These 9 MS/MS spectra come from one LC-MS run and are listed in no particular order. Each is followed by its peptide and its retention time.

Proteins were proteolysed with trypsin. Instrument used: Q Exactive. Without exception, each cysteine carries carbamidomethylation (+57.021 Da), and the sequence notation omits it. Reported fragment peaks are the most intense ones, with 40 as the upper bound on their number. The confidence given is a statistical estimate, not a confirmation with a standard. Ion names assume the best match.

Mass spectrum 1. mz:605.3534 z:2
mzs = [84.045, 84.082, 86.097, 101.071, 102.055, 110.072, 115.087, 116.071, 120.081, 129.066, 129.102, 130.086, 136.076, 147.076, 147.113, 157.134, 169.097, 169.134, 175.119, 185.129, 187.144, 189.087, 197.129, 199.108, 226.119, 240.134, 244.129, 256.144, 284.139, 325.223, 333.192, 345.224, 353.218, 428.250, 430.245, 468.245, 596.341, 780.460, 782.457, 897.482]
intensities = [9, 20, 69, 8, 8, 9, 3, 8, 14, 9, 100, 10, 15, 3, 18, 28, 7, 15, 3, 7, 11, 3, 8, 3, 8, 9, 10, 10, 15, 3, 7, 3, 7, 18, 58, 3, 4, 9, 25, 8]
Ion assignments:
| m/z | ion |
|---|---|
| 147.113 | y1 +K |
| 333.192 | y2 +W |
| 430.245 | y3 +P |
| 782.457 | y7 |
| 897.482 | y8 +D |
| 185.129 | b2 +AL |
| 428.250 | b4 +KD |
| 596.341 | b6 +PA |
| 780.460 | b8 +AI |
| 129.102 | y1-H2O |
| 130.086 | y1-NH3 |
| 157.134 | a2 |
| 169.097 | internal PA |
| 240.134 | internal PAA |
| 244.129 | internal KD |
| 256.144 | internal PW-CO |
| 284.139 | internal PW |
| 353.218 | internal PAAI |
| 84.082 | imm. K-NH3 |
| 86.097 | imm. L/I |
Assignment: ALKDPAAIPWK
Assignment confidence: very strong
Elution time: 57.7 minutes

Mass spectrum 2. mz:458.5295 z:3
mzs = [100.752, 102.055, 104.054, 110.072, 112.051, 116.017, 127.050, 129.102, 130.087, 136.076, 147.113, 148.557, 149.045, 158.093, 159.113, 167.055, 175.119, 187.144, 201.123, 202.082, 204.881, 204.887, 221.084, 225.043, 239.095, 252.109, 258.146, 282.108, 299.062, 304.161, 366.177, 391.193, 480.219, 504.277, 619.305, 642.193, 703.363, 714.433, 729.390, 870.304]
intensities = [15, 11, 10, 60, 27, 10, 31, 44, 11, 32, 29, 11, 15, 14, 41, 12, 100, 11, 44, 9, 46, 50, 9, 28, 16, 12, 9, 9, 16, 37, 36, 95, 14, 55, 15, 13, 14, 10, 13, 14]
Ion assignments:
| m/z | ion |
|---|---|
| 175.119 | y1 +R |
| 304.161 | y2 +E |
| 391.193 | y3 +S |
| 504.277 | y4 +L |
| 619.305 | y5 +D |
| 366.177 | b3 +DLH |
| 480.219 | b4 +N |
| 870.304 | b7 +CDD |
| 158.093 | y1-NH3 |
| 201.123 | a2 |
| 252.109 | internal HN |
| 102.055 | imm. E |
| 110.072 | imm. H |
Assignment: DLHNCDDLSER
Assignment confidence: very strong
Elution time: 33.0 minutes

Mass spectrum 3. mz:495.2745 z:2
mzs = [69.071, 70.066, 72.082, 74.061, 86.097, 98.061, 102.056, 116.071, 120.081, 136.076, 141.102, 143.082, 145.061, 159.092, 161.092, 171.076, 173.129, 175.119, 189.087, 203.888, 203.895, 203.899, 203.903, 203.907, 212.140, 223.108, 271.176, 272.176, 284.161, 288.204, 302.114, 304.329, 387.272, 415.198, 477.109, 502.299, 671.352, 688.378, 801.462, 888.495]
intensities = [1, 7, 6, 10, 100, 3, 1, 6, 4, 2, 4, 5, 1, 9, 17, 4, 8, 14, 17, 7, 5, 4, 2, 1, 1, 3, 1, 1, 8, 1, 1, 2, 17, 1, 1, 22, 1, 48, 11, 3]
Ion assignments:
| m/z | ion |
|---|---|
| 175.119 | y1 +R |
| 288.204 | y2 +L |
| 387.272 | y3 +V |
| 502.299 | y4 +D |
| 688.378 | y5 +W |
| 801.462 | y6 +I |
| 888.495 | y7 +S |
| 189.087 | b2 +TS |
| 271.176 | y2-NH3 |
| 671.352 | y5-NH3 |
| 171.076 | b2-H2O |
| 284.161 | b3-H2O |
| 74.061 | a1 |
| 161.092 | a2 |
| 302.114 | internal WD |
| 415.198 | internal IWD |
| 72.082 | imm. V |
| 86.097 | imm. L/I |
| 159.092 | imm. W |
Assignment: TSIWDVLR
Assignment confidence: very strong
Elution time: 87.2 minutes

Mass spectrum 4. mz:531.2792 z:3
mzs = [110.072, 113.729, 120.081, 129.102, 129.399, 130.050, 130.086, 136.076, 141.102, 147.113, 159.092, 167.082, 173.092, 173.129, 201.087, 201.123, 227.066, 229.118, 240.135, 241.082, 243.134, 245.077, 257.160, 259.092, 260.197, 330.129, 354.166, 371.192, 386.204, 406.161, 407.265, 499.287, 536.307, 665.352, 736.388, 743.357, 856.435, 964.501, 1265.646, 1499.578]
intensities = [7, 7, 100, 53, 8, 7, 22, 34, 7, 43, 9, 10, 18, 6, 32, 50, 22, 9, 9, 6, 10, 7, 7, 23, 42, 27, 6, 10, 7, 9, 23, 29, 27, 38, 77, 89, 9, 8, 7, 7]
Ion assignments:
| m/z | ion |
|---|---|
| 147.113 | y1 +K |
| 260.197 | y2 +L |
| 407.265 | y3 +F |
| 536.307 | y4 +E |
| 665.352 | y5 +E |
| 736.388 | y6 +A |
| 964.501 | y8 +DI |
| 257.160 | b2 +KQ |
| 386.204 | b3 +Q[Deamidated] |
| 499.287 | b4 +I |
| 743.357 | b6 +ED |
| 856.435 | b7 +I |
| 129.102 | y1-H2O |
| 130.086 | y1-NH3 |
| 240.135 | b2-NH3 |
| 120.081 | b2-H2O(2+) |
| 173.092 | internal AE-CO |
| 201.087 | internal AE |
| 201.123 | internal DI-CO |
| 227.066 | internal ED-H2O |
| 229.118 | internal DI |
| 241.082 | internal EE-H2O |
| 243.134 | internal Q[Deamidated]I |
| 245.077 | internal ED |
| 259.092 | internal EE |
| 330.129 | internal AEE |
| 371.192 | internal QQ[Deamidated]I |
| 406.161 | internal EEF |
Assignment: KQQ[Deamidated]IEDIAEEFLK
Assignment confidence: strong
Elution time: 86.3 minutes

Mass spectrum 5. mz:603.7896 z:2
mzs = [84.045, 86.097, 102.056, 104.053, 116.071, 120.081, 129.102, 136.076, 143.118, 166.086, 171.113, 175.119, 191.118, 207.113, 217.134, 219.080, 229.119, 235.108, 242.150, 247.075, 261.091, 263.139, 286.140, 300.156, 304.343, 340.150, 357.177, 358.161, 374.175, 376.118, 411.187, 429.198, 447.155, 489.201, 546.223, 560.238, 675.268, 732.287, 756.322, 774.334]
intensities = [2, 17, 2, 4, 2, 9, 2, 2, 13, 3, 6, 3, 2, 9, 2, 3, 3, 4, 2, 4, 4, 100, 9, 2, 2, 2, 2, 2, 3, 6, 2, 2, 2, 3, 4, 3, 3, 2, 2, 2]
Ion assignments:
| m/z | ion |
|---|---|
| 166.086 | y1 +F |
| 263.139 | y2 +P |
| 171.113 | b2 +AV |
| 286.140 | b3 +D |
| 546.223 | b5 +ME |
| 774.334 | b7 +LD |
| 756.322 | b7-H2O |
| 143.118 | a2 |
| 219.080 | internal DM-CO |
| 229.119 | internal LD |
| 247.075 | internal DM |
| 261.091 | internal ME |
| 300.156 | internal LDA |
| 340.150 | internal ELD-H2O |
| 358.161 | internal ELD |
| 374.175 | internal MEL |
| 376.118 | internal DME |
| 429.198 | internal ELDA |
| 489.201 | internal DMEL |
| 84.045 | imm. E-H2O |
| 86.097 | imm. L/I |
| 102.056 | imm. E |
| 104.053 | imm. M |
| 120.081 | imm. F |
Assignment: AVDMELDAVPF
Assignment confidence: very strong
Elution time: 93.0 minutes

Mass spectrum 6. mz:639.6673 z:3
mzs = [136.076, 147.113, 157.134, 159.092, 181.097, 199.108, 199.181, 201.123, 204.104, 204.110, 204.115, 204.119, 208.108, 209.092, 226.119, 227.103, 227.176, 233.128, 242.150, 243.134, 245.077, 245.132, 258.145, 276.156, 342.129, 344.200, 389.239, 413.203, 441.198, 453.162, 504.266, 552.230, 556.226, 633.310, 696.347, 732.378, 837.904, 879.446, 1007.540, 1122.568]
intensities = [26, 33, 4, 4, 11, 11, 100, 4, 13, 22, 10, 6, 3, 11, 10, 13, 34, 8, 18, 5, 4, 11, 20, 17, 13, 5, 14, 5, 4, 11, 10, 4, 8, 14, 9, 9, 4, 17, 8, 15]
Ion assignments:
| m/z | ion |
|---|---|
| 147.113 | y1 +K |
| 276.156 | y2 +E |
| 389.239 | y3 +I |
| 504.266 | y4 +D |
| 633.310 | y5 +E |
| 732.378 | y6 +V |
| 879.446 | y7 +F |
| 1007.540 | y8 +K |
| 1122.568 | y9 +D |
| 227.176 | b2 +IL |
| 258.145 | y2-H2O |
| 199.181 | a2 |
| 199.108 | internal PE-CO |
| 209.092 | internal PE-H2O |
| 226.119 | internal QP |
| 227.103 | internal PE |
| 242.150 | internal LQ |
| 243.134 | internal IE |
| 245.077 | internal ED |
| 342.129 | internal PED |
| 441.198 | internal PEDV |
| 556.226 | internal PEDVD |
Assignment: ILQPEDVDKFVEDIEK
Assignment confidence: very strong
Elution time: 89.9 minutes

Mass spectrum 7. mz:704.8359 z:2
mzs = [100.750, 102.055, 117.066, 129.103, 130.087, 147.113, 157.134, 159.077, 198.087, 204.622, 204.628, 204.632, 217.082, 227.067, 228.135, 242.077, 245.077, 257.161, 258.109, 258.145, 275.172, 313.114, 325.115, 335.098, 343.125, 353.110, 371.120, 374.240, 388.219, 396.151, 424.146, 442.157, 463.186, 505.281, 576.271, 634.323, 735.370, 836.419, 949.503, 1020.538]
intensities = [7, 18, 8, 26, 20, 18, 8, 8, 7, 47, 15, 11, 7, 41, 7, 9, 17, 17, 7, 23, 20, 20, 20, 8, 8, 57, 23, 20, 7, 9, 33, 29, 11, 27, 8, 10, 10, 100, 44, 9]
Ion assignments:
| m/z | ion |
|---|---|
| 147.113 | y1 +K |
| 275.172 | y2 +Q |
| 374.240 | y3 +V |
| 505.281 | y4 +M |
| 634.323 | y5 +E |
| 735.370 | y6 +T |
| 836.419 | y7 +T |
| 949.503 | y8 +I |
| 1020.538 | y9 +A |
| 245.077 | b2 +ED |
| 129.103 | y1-H2O |
| 130.087 | y1-NH3 |
| 257.161 | y2-H2O |
| 258.145 | y2-NH3 |
| 227.067 | b2-H2O |
| 371.120 | b4-H2O |
| 442.157 | b5-H2O |
| 102.055 | a1 |
| 217.082 | a2 |
| 159.077 | internal SA |
| 228.135 | internal VQ |
| 463.186 | internal TTEM |
Assignment: EDGSAITTEMVQK
Assignment confidence: very strong
Elution time: 48.1 minutes

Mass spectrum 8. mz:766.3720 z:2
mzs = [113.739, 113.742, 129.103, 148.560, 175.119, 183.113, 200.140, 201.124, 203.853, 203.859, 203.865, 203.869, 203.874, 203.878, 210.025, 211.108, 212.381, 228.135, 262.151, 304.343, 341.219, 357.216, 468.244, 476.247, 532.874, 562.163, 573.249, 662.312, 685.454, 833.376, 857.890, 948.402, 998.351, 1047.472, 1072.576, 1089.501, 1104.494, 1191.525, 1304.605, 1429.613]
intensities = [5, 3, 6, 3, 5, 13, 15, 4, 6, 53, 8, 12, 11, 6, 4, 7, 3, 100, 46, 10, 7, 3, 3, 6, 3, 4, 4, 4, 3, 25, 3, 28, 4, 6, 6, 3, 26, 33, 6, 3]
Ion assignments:
| m/z | ion |
|---|---|
| 175.119 | y1 +R |
| 262.151 | y2 +S |
| 476.247 | y4 +VD |
| 662.312 | y6 +GE |
| 833.376 | y8 +GN |
| 948.402 | y9 +N[Deamidated] |
| 1047.472 | y10 +V |
| 1104.494 | y11 +G |
| 1191.525 | y12 +S |
| 1304.605 | y13 +I |
| 228.135 | b2 +IN |
| 341.219 | b3 +I |
| 211.108 | b2-NH3 |
| 468.244 | b5-NH3 |
| 200.140 | a2 |
| 183.113 | internal IS-H2O |
| 201.124 | internal IS |
| 357.216 | internal ISGV |
Assignment: INISGVN[Deamidated]GNGEVDSR
Assignment confidence: very strong
Elution time: 49.7 minutes

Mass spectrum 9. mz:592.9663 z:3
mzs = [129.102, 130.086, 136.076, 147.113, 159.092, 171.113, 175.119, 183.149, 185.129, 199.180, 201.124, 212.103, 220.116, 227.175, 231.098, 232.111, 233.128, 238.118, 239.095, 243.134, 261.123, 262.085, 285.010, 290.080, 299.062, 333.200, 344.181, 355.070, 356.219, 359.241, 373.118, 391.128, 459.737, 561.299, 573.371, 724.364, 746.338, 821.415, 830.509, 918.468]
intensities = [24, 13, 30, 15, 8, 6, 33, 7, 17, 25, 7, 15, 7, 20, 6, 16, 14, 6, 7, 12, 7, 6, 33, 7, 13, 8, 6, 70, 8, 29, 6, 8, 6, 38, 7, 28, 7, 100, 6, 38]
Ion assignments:
| m/z | ion |
|---|---|
| 175.119 | y1 +R |
| 359.241 | y3 +AI |
| 561.299 | y5 +SD |
| 724.364 | y6 +Y |
| 821.415 | y7 +P |
| 918.468 | y8 +P |
| 459.737 | y8(2+) |
| 227.175 | b2 +LL |
| 356.219 | b3 +E |
| 746.338 | b6 +CTE |
| 199.180 | a2 |
| 185.129 | internal AI |
| 231.098 | internal TE |
| 233.128 | internal PY-CO |
| 243.134 | internal LE |
| 261.123 | internal PY |
| 262.085 | internal CT |
| 290.080 | internal EC |
| 344.181 | internal TEL |
| 373.118 | internal ECT-H2O |
| 391.128 | internal ECT |
| 136.076 | imm. Y |
Assignment: LLECTELPPYSDAIR
Assignment confidence: very strong
Elution time: 73.3 minutes